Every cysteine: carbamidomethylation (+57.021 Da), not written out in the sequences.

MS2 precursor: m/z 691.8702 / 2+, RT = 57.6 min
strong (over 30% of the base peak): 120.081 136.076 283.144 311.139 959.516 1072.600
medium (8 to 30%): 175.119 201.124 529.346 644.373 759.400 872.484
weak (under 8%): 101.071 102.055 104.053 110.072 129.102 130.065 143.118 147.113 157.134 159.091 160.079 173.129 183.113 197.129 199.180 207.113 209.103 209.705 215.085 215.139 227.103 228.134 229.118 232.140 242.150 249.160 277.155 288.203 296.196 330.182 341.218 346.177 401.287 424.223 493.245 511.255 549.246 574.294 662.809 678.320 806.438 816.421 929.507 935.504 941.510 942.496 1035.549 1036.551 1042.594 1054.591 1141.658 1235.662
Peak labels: 175.119 [y1 +R] | 288.203 [y2 +L] | 401.287 [y3 +L] | 529.346 [y4 +Q] | 644.373 [y5 +D] | 759.400 [y6 +D] | 872.484 [y7 +L] | 959.516 [y8 +S] | 1072.600 [y9 +L] | 1235.662 [y10 +Y] | 311.139 [b2 +FY] | 424.223 [b3 +L] | 511.255 [b4 +S] | 941.510 [y8-H2O] | 942.496 [y8-NH3] | 1054.591 [y9-H2O] | 493.245 [b4-H2O] | 283.144 [a2] | 173.129 [internal LS-CO] | 183.113 [internal LS-H2O] | 201.124 [internal LS] | 229.118 [internal LD] | 242.150 [internal QL] | 249.160 [internal YL-CO] | 277.155 [internal YL] | 101.071 [imm Q] | 120.081 [imm F] | 136.076 [imm Y]
Possible sequences:
1) FYLSLDDQLLR (very high)
Formula: C64H99N15O19
Explained intensity: 86%
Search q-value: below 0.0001
Measured neutral mass: 1381.726 Da
Order not fixed by the main ion series: none

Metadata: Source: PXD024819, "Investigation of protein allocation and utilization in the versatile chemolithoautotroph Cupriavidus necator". The sample was sourced from Cupriavidus necator H16. The proteins underwent trypsin digestion. Instrument: Q Exactive HF; fragmentation: HCD.